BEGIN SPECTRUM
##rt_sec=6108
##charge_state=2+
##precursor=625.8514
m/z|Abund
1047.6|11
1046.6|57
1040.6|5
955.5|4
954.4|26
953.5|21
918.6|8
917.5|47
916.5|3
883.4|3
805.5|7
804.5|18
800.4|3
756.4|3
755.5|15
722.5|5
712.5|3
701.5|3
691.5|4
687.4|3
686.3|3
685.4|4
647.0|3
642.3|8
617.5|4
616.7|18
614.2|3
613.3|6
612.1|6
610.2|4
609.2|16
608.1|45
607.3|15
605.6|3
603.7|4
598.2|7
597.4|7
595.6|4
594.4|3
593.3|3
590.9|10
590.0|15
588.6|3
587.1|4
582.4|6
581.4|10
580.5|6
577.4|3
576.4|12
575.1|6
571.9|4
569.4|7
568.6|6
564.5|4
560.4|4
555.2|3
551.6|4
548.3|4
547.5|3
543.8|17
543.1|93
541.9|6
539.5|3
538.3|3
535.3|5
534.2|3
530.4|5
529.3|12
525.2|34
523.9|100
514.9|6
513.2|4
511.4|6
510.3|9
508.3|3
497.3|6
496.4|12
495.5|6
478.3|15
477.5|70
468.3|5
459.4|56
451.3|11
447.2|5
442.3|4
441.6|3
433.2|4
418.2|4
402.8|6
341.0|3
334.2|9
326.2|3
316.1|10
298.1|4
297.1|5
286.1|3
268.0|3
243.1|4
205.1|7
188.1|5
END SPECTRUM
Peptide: (+304.21)-LASDLLEW
Estimated probability: 0.80
Lower-ranked matches: none
Precursor neutral mass: 1249.688 Da
Fragment matches: 205.1 y1, 334.2 y2, 447.2 y3, 560.4 y4, 418.2 b1, 576.4 b3, 691.5 b4, 804.5 b5, 917.5 b6, 1046.6 b7, 316.1 y2-H2O, 548.3 a3, 616.7 parent-H2O++, 577.4 b3 iso1, 805.5 b5 iso1, 918.6 b6 iso1, 1047.6 b7 iso1

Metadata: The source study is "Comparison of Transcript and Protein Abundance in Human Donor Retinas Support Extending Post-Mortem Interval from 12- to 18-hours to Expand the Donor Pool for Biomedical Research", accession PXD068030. Biological source: Homo sapiens. Recorded for this sample: material: retina (macular punch inferior to fovea); mixed in multiplex: post-mortem interval 12 h and 18 h, 7 donors; fraction: high pH fraction 25% acetonitrile. Protease: trypsin. Note that the data were acquired on Orbitrap Eclipse with CID fragmentation. Fragment masses are of low resolution, good to about 0.5 m/z.